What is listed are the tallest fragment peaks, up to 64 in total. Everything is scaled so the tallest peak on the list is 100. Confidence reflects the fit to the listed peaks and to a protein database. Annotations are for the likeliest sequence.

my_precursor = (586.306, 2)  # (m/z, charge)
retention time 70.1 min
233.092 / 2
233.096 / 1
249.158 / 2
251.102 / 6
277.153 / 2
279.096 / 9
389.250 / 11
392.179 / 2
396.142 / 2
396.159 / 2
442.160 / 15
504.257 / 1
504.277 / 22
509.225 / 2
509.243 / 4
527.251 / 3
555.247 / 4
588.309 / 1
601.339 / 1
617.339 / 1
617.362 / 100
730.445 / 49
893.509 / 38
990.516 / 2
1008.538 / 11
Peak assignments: 249.158: internal-YI-CO, 251.102: a2, 277.153: internal-YI, 279.096: b2, 389.250: y3, 392.179: internal-DYI, 442.160: b3, 504.277: y4, 527.251: a4, 555.247: b4, 617.362: y5, 730.445: y6, 893.509: y7, 990.516: y8-H2O, 1008.538: y8
Putative IDs:
1. YDYILDTLR [confident]
Molecular formula: C54H82N12O17 | Calculated monoisotopic mass: 1170.5921 Da | Bonds covered: 6 of 8 | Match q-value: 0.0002 | Observed mass: 1170.597 Da | Residues the ladder does not order: T7-R9

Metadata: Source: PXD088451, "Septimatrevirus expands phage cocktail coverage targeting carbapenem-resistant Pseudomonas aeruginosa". Proteins extracted in SDT buffer at 95°C, FASP digestion with trypsin, peptides extracted with formic acid/acetonitrile into PEG-preloaded vials; nanoLC (RSLC, 2-column, 108 min) DDA on timsTOF HT. Digest: trypsin. MS/MS acquired on timsTOF HT.